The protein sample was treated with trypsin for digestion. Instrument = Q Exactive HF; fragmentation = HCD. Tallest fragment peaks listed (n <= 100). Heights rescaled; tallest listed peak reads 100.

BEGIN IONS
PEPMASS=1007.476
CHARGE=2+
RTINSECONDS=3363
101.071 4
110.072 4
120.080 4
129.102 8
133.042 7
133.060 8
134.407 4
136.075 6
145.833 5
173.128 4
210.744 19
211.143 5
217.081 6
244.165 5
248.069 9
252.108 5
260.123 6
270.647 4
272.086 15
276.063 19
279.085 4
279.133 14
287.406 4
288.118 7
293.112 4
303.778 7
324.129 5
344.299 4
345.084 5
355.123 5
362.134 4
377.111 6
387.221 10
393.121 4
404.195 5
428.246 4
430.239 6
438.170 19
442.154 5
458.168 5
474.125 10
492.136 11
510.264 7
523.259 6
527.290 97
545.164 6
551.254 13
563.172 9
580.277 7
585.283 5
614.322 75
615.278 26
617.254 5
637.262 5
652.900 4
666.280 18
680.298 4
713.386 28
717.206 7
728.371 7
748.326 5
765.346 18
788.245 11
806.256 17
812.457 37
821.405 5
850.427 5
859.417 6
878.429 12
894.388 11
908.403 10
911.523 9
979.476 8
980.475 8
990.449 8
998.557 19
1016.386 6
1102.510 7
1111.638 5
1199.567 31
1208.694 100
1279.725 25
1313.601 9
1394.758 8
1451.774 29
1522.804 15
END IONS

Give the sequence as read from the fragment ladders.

For precursor m/z 1007.476 and charge 2+: neutral mass 2012.937 Da.

The y-ion series, read from the C-terminus, with a start of 19.018 (water plus a proton):
y 430.239: +411.221 = an unread stretch
y 527.290: +97.051 = P
y 614.322: +87.032 = S
y 713.386: +99.064 = V
y 812.457: +99.071 = V
y 911.523: +99.066 = V
y 998.557: +87.034 = S
y 1111.638: +113.081 = L/I
y 1208.694: +97.056 = P
y 1279.725: +71.031 = A
y 1394.758: +115.033 = D
y 1451.774: +57.016 = G
y 1522.804: +71.030 = A
Whole peptide (MH+) minus the last y ion: 491.14 = an unread stretch

b ions read from the N-terminal end; the starting point is a proton (1.007):
b2 276.063: +275.056 = a gap consistent with C(+57.02) + D
b4 492.136: +216.073 = a gap consistent with D + T, or E + S
b5 563.172: +71.036 = A
b 806.256: +243.084 = a gap consistent with D + Q, or E + N, or G + W
b 1016.386: +210.130 = a gap consistent with L/I + P

Result: <275.056><216.073>AGDAPLSVVVSP<411.221>, incomplete where a mass is shown. Read L as L or I.

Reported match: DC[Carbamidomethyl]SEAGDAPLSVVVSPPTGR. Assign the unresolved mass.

275.056 = DC[Carbamidomethyl] (calculated 275.058)
216.073 = SE (calculated 216.075)
411.221 = PTGR (calculated 411.223)
Peptide mass: 2012.947 Da (calculated).

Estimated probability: 99%
Identified fragments: 133.04 (immonium C(cam)); 211.14 (PL internal); 217.08 (SE internal); 248.07 (a2); 276.06 (b2); 288.12 (SEA internal); 345.08 (b3-H2O); 377.11 (C[Carbamidomethyl]SE internal); 430.24 (y4); 474.13 (b4-H2O); 492.14 (b4); 510.26 (y5-NH3); 527.29 (y5); 545.16 (b5-H2O); 563.17 (b5); 614.32 (y6); 713.39 (y7); 717.21 (b7-H2O); 788.25 (b8-H2O); 806.26 (b8); 812.46 (y8); 911.52 (y9); 998.56 (y10); 1016.39 (b10); 1111.64 (y11); 1208.69 (y12); 1279.73 (y13); 1394.76 (y14); 1451.77 (y15); 1522.80 (y16)